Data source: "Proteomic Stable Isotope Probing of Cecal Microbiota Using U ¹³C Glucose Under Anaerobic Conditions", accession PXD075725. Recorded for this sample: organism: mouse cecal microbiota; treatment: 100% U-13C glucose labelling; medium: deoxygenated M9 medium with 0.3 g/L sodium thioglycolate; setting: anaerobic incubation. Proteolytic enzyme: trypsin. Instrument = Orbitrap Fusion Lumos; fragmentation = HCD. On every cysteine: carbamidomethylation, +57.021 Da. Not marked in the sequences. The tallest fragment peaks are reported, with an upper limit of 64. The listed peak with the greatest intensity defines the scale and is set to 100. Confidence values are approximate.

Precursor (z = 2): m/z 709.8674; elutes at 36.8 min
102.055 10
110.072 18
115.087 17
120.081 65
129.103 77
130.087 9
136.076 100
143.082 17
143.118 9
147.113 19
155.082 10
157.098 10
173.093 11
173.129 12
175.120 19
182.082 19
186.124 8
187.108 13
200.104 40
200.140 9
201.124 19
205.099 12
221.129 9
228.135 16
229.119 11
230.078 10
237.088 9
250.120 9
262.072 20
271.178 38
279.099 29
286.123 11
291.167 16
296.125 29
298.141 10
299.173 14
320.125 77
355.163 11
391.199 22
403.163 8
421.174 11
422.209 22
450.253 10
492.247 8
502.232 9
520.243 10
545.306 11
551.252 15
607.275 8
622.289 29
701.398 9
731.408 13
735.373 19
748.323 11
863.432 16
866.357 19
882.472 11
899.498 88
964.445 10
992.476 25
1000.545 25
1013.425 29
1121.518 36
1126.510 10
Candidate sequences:
- FGDVTPASVNLNGK	confident
Modified residues: none; Measured neutral mass: 1417.720 Da
Fragment ions: 147.113 (y1), 545.306 (y5), 731.408 (y7), 899.498 (y9), 450.253 (y9++), 1000.545 (y10), 205.099 (b2), 320.125 (b3), 520.243 (b5), 129.103 (y1-H2O), 130.087 (y1-NH3), 186.124 (y2-H2O), 187.108 (y2-NH3), 882.472 (y9-NH3), 502.232 (b5-H2O), 492.247 (a5), 120.081 (immonium F)